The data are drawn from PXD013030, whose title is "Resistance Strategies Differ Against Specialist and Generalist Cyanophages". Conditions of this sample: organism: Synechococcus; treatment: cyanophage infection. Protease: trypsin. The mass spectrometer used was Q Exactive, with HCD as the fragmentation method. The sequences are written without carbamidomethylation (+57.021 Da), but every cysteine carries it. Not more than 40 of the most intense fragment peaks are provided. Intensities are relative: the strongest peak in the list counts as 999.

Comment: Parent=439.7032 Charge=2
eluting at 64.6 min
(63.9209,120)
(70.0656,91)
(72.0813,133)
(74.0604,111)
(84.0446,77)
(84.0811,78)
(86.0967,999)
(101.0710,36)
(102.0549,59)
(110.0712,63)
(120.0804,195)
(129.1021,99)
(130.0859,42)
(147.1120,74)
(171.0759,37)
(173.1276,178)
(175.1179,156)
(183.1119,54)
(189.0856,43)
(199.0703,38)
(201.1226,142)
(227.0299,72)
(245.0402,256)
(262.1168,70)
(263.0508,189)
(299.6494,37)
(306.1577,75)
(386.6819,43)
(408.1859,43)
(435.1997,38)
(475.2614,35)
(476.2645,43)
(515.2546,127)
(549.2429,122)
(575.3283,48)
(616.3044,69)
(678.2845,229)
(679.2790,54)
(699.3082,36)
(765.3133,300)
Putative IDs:
1. LSENEMR (confidence 0.99)
Mods: none | Calculated monoisotopic mass: 877.3964 Da | Precursor mass error: -5.1 ppm | Explained intensity: 52% | Bonds covered: 6 of 6 | Measured neutral mass: 877.392 Da
Ions assigned:
  84.04 immonium E-H2O
  86.10 immonium L/I
  102.05 immonium E
  173.13 a2
  175.12 y1
  183.11 b2-H2O
  201.12 b2
  306.16 y2
  435.20 y3
  549.24 y4
  678.28 y5
  765.31 y6